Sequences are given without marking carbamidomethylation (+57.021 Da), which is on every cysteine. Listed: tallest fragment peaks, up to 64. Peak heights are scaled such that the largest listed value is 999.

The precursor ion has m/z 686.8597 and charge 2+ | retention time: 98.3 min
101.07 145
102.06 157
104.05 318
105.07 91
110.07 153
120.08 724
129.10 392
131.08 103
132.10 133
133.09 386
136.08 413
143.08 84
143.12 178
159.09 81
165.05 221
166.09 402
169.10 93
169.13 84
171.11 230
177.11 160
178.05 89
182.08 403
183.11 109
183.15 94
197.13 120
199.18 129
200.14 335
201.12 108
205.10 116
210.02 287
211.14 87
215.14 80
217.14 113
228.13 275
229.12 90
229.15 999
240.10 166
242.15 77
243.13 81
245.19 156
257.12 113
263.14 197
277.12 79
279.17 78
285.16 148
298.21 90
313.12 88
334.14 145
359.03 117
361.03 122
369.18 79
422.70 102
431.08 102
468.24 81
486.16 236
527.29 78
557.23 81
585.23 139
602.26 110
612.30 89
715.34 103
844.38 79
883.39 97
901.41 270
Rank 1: QQMDVLEGLNLL
Probability correct: 99%
Alternatives: nothing close
Mods: none
Formula: C59H101N15O20S
Precursor error: -1.4 ppm
Backbone bonds with an ion: 7 of 11
Source protein: Misshapen-like kinase 1 (MINK1, Q8N4C8)
Neutral mass: 1371.705 Da
Interpreted peaks:
101.07 → a1
102.06 → immonium E
104.05 → immonium M
132.10 → y1
240.10 → b2-NH3
245.19 → y2
257.12 → b2
486.16 → b4-NH3
585.23 → b5-NH3
602.26 → b5
715.34 → b6
844.38 → b7
883.39 → b8-H2O
901.41 → b8

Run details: Sample organism: Homo sapiens. Sample details: material: prefrontal cortex, sarkosyl-insoluble filament extract; clinical group: FTLD-TDP type C; extract: sarkosyl-insoluble, chymotrypsin digest; fraction: 4. Protein cleavage by chymotrypsin. Instrument: Q Exactive Plus; fragmentation: HCD.